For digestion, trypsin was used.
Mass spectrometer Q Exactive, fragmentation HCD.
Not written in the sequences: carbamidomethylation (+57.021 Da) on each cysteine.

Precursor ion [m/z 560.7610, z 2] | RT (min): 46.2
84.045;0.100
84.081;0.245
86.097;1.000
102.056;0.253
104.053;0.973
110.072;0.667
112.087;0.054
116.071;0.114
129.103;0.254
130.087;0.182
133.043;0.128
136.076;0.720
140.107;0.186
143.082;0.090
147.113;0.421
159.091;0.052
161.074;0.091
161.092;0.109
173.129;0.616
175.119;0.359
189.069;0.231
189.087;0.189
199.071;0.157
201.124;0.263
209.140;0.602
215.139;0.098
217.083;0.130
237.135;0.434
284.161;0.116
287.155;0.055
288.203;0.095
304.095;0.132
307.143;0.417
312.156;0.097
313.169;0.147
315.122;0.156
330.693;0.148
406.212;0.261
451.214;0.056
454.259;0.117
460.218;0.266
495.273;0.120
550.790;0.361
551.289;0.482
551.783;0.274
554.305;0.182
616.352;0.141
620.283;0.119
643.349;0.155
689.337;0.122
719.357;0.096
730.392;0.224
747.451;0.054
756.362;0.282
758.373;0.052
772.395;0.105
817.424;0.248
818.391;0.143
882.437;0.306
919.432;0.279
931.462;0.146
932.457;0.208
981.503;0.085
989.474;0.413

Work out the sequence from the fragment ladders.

Precursor neutral mass is 1119.507 Da (m/z 560.7610, charge state 2+).

y ions, from the C-terminus, starting at water plus a proton (19.018):
y1 147.113: +128.095 = K
y2 307.143: +160.030 = C(+57.02)
y3 406.212: +99.069 = V
y5 616.352: +210.140 = a gap (could be L/I + P, in either order)
y? 730.392: +114.040 = a gap consistent with N, or G + G
y? 817.424: +87.032 = S
y? 932.457: +115.033 = D
y? 989.474: +57.017 = G
Intact peptide (MH+) less the final y ion: 131.04 = M

From the N-terminus, the b series, with one proton (1.007) as its origin:
b2 189.069: +188.062 = a gap (could be G + M, or S + T, in either order)
b3 304.095: +115.026 = D

These singly charged ions give only part of the sequence: MGDS[114.040 Da][210.140 Da]VCK.

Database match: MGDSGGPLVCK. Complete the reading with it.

Gap 114.040 -> GG (114.043)
Gap 210.140 -> PL (210.137)
Calculated mass 1119.505 Da; observed 1119.507 Da.

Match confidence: 99%
Fragment assignments:
y1: 147.113
y2: 307.143
y3: 406.212
y5: 616.352
y7: 730.392
y8: 817.424
y9: 932.457
y10: 989.474
b2: 189.069
b3: 304.095
y1-H2O: 129.103
y1-NH3: 130.087
a2: 161.074
immonium K-NH3: 84.081
immonium L/I: 86.097
immonium M: 104.053
immonium C(cam): 133.043